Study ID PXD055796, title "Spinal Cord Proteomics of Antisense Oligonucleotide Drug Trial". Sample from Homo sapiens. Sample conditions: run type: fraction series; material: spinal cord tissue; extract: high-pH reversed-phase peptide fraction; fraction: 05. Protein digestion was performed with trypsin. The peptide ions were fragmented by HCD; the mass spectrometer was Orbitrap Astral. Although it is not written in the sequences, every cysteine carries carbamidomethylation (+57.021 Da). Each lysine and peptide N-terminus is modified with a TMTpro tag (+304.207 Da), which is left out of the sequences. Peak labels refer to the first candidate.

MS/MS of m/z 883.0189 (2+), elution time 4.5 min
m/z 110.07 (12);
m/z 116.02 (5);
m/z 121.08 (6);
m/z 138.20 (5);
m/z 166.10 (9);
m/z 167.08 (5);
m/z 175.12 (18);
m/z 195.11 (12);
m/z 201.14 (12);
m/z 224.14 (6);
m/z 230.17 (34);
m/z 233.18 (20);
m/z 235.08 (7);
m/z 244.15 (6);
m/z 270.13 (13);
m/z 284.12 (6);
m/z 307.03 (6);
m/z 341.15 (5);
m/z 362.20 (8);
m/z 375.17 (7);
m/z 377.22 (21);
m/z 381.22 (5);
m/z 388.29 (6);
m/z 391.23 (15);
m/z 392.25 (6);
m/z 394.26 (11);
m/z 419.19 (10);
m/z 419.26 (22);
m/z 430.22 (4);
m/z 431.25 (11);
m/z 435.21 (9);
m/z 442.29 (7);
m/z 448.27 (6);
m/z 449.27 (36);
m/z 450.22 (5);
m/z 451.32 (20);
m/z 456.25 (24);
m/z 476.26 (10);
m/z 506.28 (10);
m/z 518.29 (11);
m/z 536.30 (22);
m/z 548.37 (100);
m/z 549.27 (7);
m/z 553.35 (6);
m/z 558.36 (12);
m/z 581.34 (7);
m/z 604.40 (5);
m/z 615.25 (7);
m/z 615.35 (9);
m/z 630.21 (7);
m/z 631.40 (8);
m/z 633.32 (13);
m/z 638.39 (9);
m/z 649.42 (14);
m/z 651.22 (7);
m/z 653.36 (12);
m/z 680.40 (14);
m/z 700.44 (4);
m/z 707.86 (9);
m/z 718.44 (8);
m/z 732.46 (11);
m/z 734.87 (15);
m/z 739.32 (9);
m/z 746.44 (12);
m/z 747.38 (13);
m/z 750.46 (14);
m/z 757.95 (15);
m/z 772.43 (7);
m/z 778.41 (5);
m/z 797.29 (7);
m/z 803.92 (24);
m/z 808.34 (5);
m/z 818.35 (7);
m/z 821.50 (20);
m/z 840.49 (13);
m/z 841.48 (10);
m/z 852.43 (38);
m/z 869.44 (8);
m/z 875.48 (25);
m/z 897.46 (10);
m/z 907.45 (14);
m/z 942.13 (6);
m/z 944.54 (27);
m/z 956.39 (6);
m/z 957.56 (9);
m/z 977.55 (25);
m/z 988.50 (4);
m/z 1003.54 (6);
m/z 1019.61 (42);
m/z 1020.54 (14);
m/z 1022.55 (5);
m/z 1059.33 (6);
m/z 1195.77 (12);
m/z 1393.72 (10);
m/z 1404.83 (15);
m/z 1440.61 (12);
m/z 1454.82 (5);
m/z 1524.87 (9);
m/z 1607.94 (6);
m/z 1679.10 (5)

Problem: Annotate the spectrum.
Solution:
431.25	b2-H2O
449.27	b2
451.32	y1
518.29	b3-H2O
536.30	b3
548.37	y2
631.40	y3-H2O
649.42	y3
718.44	a5
732.46	y4-H2O
746.44	b5
750.46	y4
821.50	y5
944.54	b7
1019.61	y7

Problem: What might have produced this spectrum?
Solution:
1. GSSPLPTATTPK, very high

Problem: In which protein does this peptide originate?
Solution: Protein misato homolog 1 (MSTO1, Q9BUK6), residues 141 to 152.

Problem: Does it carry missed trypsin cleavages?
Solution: No missed cleavages.

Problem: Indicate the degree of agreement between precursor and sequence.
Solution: A theoretical m/z of 883.0212 puts the error at -2.6 ppm.

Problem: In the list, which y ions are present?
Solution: y1, y2, y3, y4, y5 and y7.